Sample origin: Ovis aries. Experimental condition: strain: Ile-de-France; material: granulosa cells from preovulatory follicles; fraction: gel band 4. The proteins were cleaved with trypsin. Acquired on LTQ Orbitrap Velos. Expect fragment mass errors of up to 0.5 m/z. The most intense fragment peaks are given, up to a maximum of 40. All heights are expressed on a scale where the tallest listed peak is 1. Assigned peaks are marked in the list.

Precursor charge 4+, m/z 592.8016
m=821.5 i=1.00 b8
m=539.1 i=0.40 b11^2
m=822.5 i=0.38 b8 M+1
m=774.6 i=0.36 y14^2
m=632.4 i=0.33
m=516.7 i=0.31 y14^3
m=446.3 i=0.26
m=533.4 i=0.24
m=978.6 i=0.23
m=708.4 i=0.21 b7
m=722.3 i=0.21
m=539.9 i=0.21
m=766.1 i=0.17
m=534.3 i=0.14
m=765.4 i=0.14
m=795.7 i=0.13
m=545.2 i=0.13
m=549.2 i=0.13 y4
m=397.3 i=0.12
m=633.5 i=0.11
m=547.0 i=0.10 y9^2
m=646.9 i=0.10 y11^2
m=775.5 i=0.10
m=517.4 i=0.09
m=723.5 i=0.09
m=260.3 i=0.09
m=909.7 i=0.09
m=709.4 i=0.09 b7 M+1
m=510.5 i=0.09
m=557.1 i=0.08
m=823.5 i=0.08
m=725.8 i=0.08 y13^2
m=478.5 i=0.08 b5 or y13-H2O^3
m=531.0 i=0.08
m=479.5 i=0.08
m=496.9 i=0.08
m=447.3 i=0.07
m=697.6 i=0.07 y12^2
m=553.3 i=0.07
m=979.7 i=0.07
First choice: AVGHLDDLPGTLSDLSDLHAH[Carbamidomethyl]K (30%); AVGHLDDLPGTLSDLSDLH[Carbamidomethyl]AHK (30%); AVGHLDDLPGTLSDLSDLHAHK[Carbamidomethyl] (5%)
Localization is not certain.
Observed mass: 2367.177 Da